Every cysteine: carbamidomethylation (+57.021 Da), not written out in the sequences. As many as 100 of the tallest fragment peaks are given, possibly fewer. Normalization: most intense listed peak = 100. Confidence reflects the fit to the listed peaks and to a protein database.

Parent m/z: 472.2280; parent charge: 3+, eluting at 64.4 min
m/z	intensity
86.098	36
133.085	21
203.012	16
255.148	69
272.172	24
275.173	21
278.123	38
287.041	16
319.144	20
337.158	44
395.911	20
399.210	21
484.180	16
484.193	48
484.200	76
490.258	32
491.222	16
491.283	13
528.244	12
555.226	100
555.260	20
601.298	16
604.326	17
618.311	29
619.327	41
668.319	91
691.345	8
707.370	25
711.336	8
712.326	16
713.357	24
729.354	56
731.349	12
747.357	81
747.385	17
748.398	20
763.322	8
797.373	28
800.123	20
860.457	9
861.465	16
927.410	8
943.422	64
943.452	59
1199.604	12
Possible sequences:
- HAQM(+15.99)ALEQSQQK (confidence 99%)
Monoisotopic mass: 1413.6671 Da; Error: -3.5 ppm; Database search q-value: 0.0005; Order taken from the database: H1-Q3, S9-Q10, Q11-K12
Peak assignments: y2 at 275.17 | y4 at 490.26 | y5 at 618.31 | y6 at 747.36 | y7 at 860.46 | b3 at 337.16 | b4 at 484.20 | b5 at 555.23 | b5²⁺ at 278.12 | b6 at 668.32 | b7 at 797.37 | y5-NH3 at 601.30 | y6-H2O at 729.35 | immonium L/I at 86.10

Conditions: Recorded for this sample: organism: Helicobacter pylori. The digesting enzyme was trypsin.